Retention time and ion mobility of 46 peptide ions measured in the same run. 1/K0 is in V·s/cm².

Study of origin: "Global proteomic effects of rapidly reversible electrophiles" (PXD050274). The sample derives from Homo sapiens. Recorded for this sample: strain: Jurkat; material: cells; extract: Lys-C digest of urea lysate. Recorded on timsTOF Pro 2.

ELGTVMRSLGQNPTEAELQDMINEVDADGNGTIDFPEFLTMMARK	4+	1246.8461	55.3	1.012
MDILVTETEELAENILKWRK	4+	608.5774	52.7	0.818
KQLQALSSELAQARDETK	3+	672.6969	27.1	0.933
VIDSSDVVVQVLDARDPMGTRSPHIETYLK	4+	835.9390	39.7	1.015
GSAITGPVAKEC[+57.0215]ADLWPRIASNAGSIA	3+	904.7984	39.0	1.000
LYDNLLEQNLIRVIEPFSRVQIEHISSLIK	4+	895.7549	53.5	1.050
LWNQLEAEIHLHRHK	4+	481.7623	28.0	0.717
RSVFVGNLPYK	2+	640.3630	29.0	0.933
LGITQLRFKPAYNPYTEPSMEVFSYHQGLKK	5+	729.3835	36.6	0.992
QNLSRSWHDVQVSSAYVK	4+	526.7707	27.7	0.855
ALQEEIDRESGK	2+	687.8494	20.4	0.935
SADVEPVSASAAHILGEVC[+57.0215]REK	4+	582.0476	34.6	0.841
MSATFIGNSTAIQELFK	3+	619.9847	46.2	0.865
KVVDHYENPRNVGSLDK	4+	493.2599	19.7	0.756
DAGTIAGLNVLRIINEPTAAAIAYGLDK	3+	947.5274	52.6	1.182
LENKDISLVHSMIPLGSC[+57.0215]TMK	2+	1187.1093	35.2	1.235
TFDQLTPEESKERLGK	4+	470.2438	24.5	0.715
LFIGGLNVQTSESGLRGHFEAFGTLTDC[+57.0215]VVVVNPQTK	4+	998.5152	63.0	0.994
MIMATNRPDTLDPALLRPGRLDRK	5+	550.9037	30.7	0.867
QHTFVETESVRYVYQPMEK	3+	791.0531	29.9	0.989
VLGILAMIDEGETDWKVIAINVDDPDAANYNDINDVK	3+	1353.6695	56.5	1.153
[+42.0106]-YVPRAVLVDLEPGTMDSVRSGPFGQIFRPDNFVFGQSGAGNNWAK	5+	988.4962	52.4	1.137
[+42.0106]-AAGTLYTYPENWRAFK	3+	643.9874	40.4	0.871
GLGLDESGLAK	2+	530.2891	28.9	0.845
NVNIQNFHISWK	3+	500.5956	36.0	0.770
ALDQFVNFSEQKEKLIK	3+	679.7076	33.8	0.918
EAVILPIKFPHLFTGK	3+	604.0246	42.1	0.869
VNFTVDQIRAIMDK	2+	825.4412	39.2	1.057
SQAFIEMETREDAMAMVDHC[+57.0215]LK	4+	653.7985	37.6	0.887
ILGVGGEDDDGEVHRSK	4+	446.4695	21.6	0.728
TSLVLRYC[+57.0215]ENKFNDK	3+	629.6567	26.3	0.844
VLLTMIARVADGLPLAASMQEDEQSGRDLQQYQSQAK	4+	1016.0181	46.7	1.176
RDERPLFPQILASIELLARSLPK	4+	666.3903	56.0	0.939
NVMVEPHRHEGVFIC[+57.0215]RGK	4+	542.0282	20.6	0.798
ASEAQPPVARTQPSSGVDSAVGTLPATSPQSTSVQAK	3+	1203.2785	28.6	1.124
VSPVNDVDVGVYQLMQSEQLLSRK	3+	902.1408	45.9	1.067
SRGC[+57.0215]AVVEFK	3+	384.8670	21.8	0.714
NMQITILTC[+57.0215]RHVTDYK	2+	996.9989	30.2	1.182
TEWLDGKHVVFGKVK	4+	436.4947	28.0	0.752
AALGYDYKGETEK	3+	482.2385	21.7	0.788
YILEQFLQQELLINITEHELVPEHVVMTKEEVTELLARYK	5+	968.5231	53.6	1.092
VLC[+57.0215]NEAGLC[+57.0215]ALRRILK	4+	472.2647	36.1	0.712
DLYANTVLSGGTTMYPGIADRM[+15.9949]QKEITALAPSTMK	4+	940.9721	45.3	1.058
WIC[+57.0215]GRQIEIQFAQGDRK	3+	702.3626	31.4	0.939
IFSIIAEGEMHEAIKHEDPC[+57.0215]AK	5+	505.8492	32.5	0.795
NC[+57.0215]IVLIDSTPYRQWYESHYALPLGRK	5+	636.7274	39.1	0.858